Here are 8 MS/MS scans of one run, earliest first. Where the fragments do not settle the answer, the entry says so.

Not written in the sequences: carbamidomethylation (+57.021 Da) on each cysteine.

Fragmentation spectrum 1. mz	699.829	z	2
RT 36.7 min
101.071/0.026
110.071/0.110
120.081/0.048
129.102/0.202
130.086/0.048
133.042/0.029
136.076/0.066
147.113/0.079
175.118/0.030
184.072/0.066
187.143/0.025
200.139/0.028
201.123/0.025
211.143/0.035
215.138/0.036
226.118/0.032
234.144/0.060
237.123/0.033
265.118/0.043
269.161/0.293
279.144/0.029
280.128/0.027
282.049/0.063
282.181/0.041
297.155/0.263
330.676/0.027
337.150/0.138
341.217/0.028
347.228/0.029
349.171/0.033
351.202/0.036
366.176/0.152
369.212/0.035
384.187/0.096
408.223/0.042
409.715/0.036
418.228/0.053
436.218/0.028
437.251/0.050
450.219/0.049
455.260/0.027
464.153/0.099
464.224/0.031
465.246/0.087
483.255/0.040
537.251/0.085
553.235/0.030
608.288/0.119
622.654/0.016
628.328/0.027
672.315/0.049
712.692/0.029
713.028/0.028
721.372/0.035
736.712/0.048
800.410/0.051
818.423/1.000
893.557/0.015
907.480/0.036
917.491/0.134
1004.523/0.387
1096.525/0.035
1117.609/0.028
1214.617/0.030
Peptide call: NS[Phospho]ISVPIASTSDK
Confidence: almost certain
Share of listed intensity explained: 61%
Measured neutral mass: 1397.643 Da
Annotation:
m/z 129.10: y1-H2O
m/z 130.09: y1-NH3
m/z 147.11: y1
m/z 184.07: b2-H3PO4
m/z 201.12: int(IS)
m/z 211.14: int(PI)
m/z 282.05: b2
m/z 282.18: int(PIA)
m/z 297.16: b3-H3PO4
m/z 349.17: y3
m/z 369.21: int(PIAS)
m/z 384.19: b4-H3PO4
m/z 409.72: y8²⁺
m/z 450.22: y4
m/z 464.15: b4-H2O
m/z 483.26: b5-H3PO4
m/z 537.25: y5
m/z 608.29: y6
m/z 721.37: y7
m/z 800.41: y8-H2O
m/z 818.42: y8
m/z 917.49: y9
m/z 1004.52: y10
m/z 1117.61: y11

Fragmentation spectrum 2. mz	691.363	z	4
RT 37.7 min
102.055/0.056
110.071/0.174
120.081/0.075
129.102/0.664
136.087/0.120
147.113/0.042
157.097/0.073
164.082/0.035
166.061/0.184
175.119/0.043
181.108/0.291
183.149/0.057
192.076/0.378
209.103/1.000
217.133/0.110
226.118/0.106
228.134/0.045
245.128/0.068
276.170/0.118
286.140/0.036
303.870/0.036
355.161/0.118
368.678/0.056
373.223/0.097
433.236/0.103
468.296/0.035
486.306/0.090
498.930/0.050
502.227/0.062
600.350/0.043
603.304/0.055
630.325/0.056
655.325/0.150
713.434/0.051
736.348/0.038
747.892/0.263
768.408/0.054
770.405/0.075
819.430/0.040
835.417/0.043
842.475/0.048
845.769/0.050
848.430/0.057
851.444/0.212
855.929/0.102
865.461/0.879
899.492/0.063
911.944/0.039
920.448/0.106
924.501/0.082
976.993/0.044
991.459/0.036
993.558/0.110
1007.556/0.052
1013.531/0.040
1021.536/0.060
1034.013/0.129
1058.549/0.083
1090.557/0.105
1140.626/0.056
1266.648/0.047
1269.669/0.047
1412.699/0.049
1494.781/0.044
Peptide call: AHPFKINLESEPQEFKPIGTAHNR picked at isotope +2
Confidence: almost certain
Share of listed intensity explained: 67%
Measured neutral mass: 2761.423 Da (M+2 peak)
Annotation:
m/z 102.06: immonium E
m/z 110.07: immonium H
m/z 120.08: immonium F
m/z 175.12: y1
m/z 181.11: a2
m/z 209.10: b2
m/z 217.13: int(PF-CO)
m/z 226.12: int(PQ)
m/z 228.13: int(IN)
m/z 245.13: int(PF)
m/z 276.17: int(FK)
m/z 355.16: int(EPQ)
m/z 373.22: int(PFK)
m/z 433.24: y8²⁺
m/z 486.31: int(PFKI)
m/z 498.93: y13³⁺
m/z 502.23: int(PQEF)
m/z 600.35: int(PFKIN)
m/z 630.33: int(PQEFK)
m/z 655.33: y6
m/z 713.43: int(PFKINL)
m/z 747.89: y13²⁺
m/z 768.41: y7
m/z 848.43: y8-NH3
m/z 851.44: y22³⁺
m/z 855.93: y15²⁺
m/z 865.46: y8
m/z 911.94: y16-NH3²⁺
m/z 920.45: y16²⁺
m/z 976.99: y17²⁺
m/z 993.56: y9
m/z 1034.01: y18²⁺
m/z 1090.56: y19²⁺
m/z 1140.63: y10
m/z 1266.65: b11
m/z 1269.67: y11
m/z 1494.78: y13

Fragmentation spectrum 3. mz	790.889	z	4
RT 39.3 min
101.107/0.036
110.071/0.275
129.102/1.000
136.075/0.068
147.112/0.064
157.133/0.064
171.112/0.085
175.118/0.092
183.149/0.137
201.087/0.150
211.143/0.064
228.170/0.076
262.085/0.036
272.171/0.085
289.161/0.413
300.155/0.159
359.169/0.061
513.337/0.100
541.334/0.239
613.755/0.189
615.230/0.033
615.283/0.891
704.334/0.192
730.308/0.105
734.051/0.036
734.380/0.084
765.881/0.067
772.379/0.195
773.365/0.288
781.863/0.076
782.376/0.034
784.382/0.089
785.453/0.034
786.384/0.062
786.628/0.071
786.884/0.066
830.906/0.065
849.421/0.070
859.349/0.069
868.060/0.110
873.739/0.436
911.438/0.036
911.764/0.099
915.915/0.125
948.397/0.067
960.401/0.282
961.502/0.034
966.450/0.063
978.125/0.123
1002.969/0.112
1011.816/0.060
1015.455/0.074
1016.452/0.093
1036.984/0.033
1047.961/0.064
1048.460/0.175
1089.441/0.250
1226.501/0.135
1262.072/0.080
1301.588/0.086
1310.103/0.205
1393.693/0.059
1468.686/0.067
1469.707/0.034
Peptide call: KVAEIPFNSTNKYQLSIHETEDPNDNR picked at isotope +1
Confidence: almost certain
Share of listed intensity explained: 58%
Measured neutral mass: 3159.527 Da (M+1 peak)
Annotation:
m/z 101.11: a1
m/z 110.07: immonium H
m/z 136.08: immonium Y
m/z 171.11: int(VA)
m/z 175.12: y1
m/z 201.09: int(AE)
m/z 211.14: b2-NH3
m/z 228.17: b2
m/z 289.16: y2
m/z 300.16: int(VAE)
m/z 359.17: int(PFN)
m/z 513.34: a5
m/z 541.33: b5
m/z 613.76: y10²⁺
m/z 615.28: y5
m/z 730.31: y6
m/z 734.05: b19³⁺
m/z 734.38: b19³⁺ 13C
m/z 785.45: b7
m/z 786.38: p-NH3⁴⁺
m/z 786.63: p-NH3⁴⁺ 13C
m/z 786.88: p-NH3⁴⁺ 13C2
m/z 859.35: y7
m/z 873.74: y22³⁺
m/z 911.44: y23³⁺
m/z 915.92: y15²⁺
m/z 960.40: y8
m/z 978.13: y25³⁺
m/z 1036.98: y17²⁺
m/z 1089.44: y9
m/z 1226.50: y10
m/z 1301.59: y22-NH3²⁺
m/z 1310.10: y22²⁺

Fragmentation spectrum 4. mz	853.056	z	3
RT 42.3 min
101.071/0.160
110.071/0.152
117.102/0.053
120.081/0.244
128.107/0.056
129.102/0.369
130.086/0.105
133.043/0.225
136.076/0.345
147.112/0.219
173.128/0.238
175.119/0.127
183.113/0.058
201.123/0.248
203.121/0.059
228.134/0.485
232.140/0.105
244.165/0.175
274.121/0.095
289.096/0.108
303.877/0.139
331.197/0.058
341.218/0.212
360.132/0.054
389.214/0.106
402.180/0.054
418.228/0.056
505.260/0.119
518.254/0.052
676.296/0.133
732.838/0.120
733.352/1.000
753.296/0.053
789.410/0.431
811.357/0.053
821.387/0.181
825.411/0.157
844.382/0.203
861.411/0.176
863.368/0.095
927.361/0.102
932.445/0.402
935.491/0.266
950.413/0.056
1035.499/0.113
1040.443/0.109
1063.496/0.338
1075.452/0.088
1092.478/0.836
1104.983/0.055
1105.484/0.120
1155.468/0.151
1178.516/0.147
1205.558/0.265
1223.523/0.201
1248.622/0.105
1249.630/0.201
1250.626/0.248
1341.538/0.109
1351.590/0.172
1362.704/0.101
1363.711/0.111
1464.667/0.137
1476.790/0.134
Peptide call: VTFNGRDCLCQLCAQPMSSSPK picked at isotope +1
Confidence: almost certain
Share of listed intensity explained: 61%
Measured neutral mass: 2556.146 Da (M+1 peak)
Annotation:
m/z 101.07: immonium Q
m/z 120.08: immonium F
m/z 129.10: y1-H2O
m/z 130.09: y1-NH3
m/z 133.04: immonium C(cam)
m/z 147.11: y1
m/z 173.13: a2
m/z 183.11: b2-H2O
m/z 201.12: b2
m/z 244.17: y2
m/z 274.12: int(CL)
m/z 289.10: int(CQ)
m/z 331.20: y3
m/z 360.13: int(CAQ)
m/z 402.18: int(LCQ)
m/z 418.23: y4
m/z 505.26: y5
m/z 676.30: b11²⁺
m/z 732.84: b12²⁺
m/z 733.35: y7
m/z 844.38: y8-NH3
m/z 861.41: y8
m/z 932.45: y9
m/z 950.41: b8
m/z 1035.50: a9
m/z 1063.50: b9
m/z 1075.45: y10-NH3
m/z 1092.48: y10
m/z 1104.98: y19²⁺
m/z 1105.48: y19²⁺ 13C
m/z 1178.52: y20²⁺
m/z 1205.56: y11
m/z 1223.52: b10
m/z 1351.59: b11
m/z 1464.67: b12

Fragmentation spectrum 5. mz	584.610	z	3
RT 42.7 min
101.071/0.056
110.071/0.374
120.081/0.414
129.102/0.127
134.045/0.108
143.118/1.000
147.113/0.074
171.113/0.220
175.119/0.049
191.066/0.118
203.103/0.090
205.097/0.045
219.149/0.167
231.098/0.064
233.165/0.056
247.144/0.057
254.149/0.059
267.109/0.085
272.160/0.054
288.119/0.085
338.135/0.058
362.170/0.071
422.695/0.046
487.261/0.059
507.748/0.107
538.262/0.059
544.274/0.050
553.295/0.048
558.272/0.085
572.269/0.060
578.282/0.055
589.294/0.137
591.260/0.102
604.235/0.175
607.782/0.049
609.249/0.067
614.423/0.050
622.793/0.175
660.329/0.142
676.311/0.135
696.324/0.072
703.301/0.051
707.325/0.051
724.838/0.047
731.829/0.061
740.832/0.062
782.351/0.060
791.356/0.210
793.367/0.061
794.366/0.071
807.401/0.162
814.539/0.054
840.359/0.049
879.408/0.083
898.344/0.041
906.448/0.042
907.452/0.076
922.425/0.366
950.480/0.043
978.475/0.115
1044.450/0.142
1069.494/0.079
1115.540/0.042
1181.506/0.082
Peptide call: GLTEGLHGFHVHEFGD
Confidence: almost certain
Share of listed intensity explained: 55%
Measured neutral mass: 1750.808 Da
Annotation:
m/z 110.07: immonium H
m/z 120.08: immonium F
m/z 134.05: y1
m/z 143.12: a2
m/z 171.11: b2
m/z 191.07: y2
m/z 203.10: int(TE-CO)
m/z 205.10: int(GF)
m/z 231.10: int(TE)
m/z 254.15: b3-H2O
m/z 267.11: int(HE)
m/z 272.16: b3
m/z 288.12: int(TEG)
m/z 338.14: y3
m/z 553.30: b6-H2O
m/z 591.26: y10²⁺
m/z 604.24: y5
m/z 676.31: y12²⁺
m/z 703.30: y6
m/z 731.83: y13-H2O²⁺
m/z 740.83: y13²⁺
m/z 782.35: y14-H2O²⁺
m/z 791.36: y14²⁺
m/z 840.36: y7
m/z 1044.45: y9
m/z 1181.51: y10

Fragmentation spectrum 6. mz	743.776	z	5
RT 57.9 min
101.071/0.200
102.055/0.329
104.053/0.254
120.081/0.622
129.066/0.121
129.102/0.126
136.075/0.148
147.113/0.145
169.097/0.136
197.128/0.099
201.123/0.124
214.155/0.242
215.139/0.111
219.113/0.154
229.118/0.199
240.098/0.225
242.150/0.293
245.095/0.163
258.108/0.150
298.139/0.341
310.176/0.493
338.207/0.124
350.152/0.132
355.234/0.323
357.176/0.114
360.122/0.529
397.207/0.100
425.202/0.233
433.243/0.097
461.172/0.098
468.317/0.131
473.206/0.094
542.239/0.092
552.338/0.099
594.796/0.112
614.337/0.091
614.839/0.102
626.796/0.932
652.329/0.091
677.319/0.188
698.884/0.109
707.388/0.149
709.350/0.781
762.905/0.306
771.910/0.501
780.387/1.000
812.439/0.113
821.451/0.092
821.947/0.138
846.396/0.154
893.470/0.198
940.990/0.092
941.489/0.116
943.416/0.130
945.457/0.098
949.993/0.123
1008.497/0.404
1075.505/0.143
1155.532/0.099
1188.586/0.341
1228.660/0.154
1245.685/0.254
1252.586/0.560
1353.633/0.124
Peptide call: QLLLTQADKFSPAEVEQMFALTPM[Oxidation]DLAGNIDYK picked at isotope +1
Confidence: almost certain
Share of listed intensity explained: 95%
Measured neutral mass: 3713.844 Da (M+1 peak)
Annotation:
m/z 101.07: a1
m/z 102.06: immonium E
m/z 104.05: immonium M
m/z 120.08: immonium F
m/z 129.07: int(AG)
m/z 129.10: y1-H2O
m/z 136.08: immonium Y
m/z 147.11: y1
m/z 169.10: int(PA)
m/z 197.13: int(LT-H2O)
m/z 201.12: int(EV-CO)
m/z 214.16: a2
m/z 215.14: int(LT)
m/z 219.11: int(FA)
m/z 229.12: int(EV)
m/z 240.10: int(EQ-H2O)
m/z 242.15: b2
m/z 245.10: int(PM[Oxidation])
m/z 258.11: int(EQ)
m/z 298.14: int(PAE)
m/z 310.18: y2
m/z 338.21: b3-NH3
m/z 350.15: int(MFA)
m/z 355.23: b3
m/z 357.18: int(VEQ)
m/z 360.12: int(PM[Oxidation]D)
m/z 397.21: int(PAEV)
m/z 425.20: y3
m/z 433.24: int(FALT)
m/z 461.17: int(TPM[Oxidation]D)
m/z 468.32: b4
m/z 473.21: int(PM[Oxidation]DL)
m/z 552.34: b5-NH3
m/z 594.80: y11-CH4SO²⁺
m/z 614.34: b11-H2O²⁺
m/z 614.84: b11-H2O²⁺ 13C
m/z 626.80: y11²⁺
m/z 652.33: y5
m/z 677.32: y12²⁺
m/z 707.39: b13²⁺
m/z 709.35: y6
m/z 762.91: b14-H2O²⁺
m/z 771.91: b14²⁺
m/z 780.39: y7
m/z 812.44: b15-H2O²⁺
m/z 821.45: b15²⁺
m/z 821.95: b15²⁺ 13C
m/z 893.47: y8
m/z 940.99: b17-H2O²⁺
m/z 941.49: b17-NH3²⁺
m/z 949.99: b17²⁺
m/z 1008.50: y9
m/z 1155.53: y10
m/z 1188.59: y11-CH4SO
m/z 1228.66: b11-NH3
m/z 1245.69: b11
m/z 1252.59: y11
m/z 1353.63: y12

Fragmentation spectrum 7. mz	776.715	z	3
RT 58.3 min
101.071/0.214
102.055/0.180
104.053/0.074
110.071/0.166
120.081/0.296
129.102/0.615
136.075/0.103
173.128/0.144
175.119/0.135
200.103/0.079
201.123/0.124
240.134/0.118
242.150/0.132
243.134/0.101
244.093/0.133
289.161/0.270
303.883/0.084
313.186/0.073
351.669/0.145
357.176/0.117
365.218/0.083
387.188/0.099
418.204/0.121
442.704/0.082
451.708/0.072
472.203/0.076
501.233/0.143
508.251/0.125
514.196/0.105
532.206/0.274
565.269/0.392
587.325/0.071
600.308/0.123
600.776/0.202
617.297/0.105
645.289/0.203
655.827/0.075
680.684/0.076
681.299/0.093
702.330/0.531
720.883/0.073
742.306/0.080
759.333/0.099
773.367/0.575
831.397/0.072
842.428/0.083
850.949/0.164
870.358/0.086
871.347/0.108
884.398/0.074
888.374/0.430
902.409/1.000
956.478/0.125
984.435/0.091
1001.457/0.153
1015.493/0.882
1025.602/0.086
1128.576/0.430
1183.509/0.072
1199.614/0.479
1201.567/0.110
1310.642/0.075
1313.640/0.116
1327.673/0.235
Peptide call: [Formyl]-MEKDLNELQALIEAHFENR
Confidence: highly likely
Share of listed intensity explained: 84%
Measured neutral mass: 2327.123 Da
Annotation:
m/z 101.07: immonium Q
m/z 102.06: immonium E
m/z 104.05: immonium M
m/z 110.07: immonium H
m/z 120.08: immonium F
m/z 175.12: y1
m/z 200.10: int(QA)
m/z 242.15: int(LQ)
m/z 243.13: int(EL)
m/z 244.09: int(NE)
m/z 289.16: y2
m/z 313.19: int(LQA)
m/z 351.67: y5²⁺
m/z 357.18: int(LNE)
m/z 387.19: y6²⁺
m/z 418.20: y3
m/z 442.70: y7-H2O²⁺
m/z 451.71: y7²⁺
m/z 472.20: int(DLNE)
m/z 501.23: b8²⁺
m/z 508.25: y8²⁺
m/z 514.20: b4-H2O
m/z 532.21: b4
m/z 565.27: y4
m/z 600.31: y10²⁺
m/z 600.78: b10²⁺
m/z 617.30: a5
m/z 645.29: b5
m/z 655.83: y11-NH3²⁺
m/z 680.68: y17³⁺
m/z 702.33: y5
m/z 720.88: y12²⁺
m/z 742.31: b6-NH3
m/z 759.33: b6
m/z 773.37: y6
m/z 842.43: y14²⁺
m/z 870.36: b7-H2O
m/z 871.35: b7-NH3
m/z 884.40: y7-H2O
m/z 888.37: b7
m/z 902.41: y7
m/z 956.48: y16²⁺
m/z 984.44: b8-NH3
m/z 1001.46: b8
m/z 1015.49: y8
m/z 1128.58: y9
m/z 1199.61: y10
m/z 1310.64: y11-NH3
m/z 1313.64: b11
m/z 1327.67: y11

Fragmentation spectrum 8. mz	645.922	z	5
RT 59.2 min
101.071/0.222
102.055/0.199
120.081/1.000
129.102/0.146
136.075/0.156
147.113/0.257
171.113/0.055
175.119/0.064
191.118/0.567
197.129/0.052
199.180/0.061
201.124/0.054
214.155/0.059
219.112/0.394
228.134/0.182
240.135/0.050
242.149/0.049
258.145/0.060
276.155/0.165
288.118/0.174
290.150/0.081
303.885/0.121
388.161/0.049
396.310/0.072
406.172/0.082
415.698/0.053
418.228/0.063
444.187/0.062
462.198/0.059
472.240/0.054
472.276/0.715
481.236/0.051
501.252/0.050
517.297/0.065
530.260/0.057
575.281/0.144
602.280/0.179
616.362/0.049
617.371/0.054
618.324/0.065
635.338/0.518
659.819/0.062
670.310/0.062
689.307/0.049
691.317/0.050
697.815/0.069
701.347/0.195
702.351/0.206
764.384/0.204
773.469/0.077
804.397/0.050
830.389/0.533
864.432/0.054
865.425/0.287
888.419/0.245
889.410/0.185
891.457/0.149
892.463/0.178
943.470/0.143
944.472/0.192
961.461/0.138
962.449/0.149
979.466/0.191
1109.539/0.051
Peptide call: AFAGDIANQLATDAVQILGGN[Deamidated]GFNTEYPVEK picked at isotope +1
Confidence: more likely than not
Measured neutral mass: 3224.574 Da (M+1 peak)
Annotation:
m/z 101.07: immonium Q
m/z 102.06: immonium E
m/z 120.08: immonium F
m/z 129.10: y1-H2O
m/z 136.08: immonium Y
m/z 147.11: y1
m/z 171.11: int(AV)
m/z 191.12: a2
m/z 197.13: int(PV)
m/z 214.16: int(QL-CO)
m/z 219.11: b2
m/z 228.13: int(VQ)
m/z 242.15: int(QL)
m/z 258.15: y2-H2O
m/z 276.16: y2
m/z 288.12: int(ATD)
m/z 290.15: b3
m/z 444.19: b5-H2O
m/z 462.20: b5
m/z 472.28: y4
m/z 481.24: y8-H2O²⁺
m/z 575.28: b6
m/z 635.34: y5
m/z 697.82: y13-H2O²⁺
m/z 764.38: y6
m/z 865.43: y7
m/z 888.42: b9
m/z 961.46: y8-H2O
m/z 962.45: y8-NH3
m/z 979.47: y8

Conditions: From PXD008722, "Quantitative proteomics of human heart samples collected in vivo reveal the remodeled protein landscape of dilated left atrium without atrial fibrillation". Sample species: Homo sapiens. The sample: material: right atrium biopsy; clinical group: mitral valve regurgitation; fraction: 4. The digestion used trypsin. MS instrument: Q Exactive | fragmentation: HCD.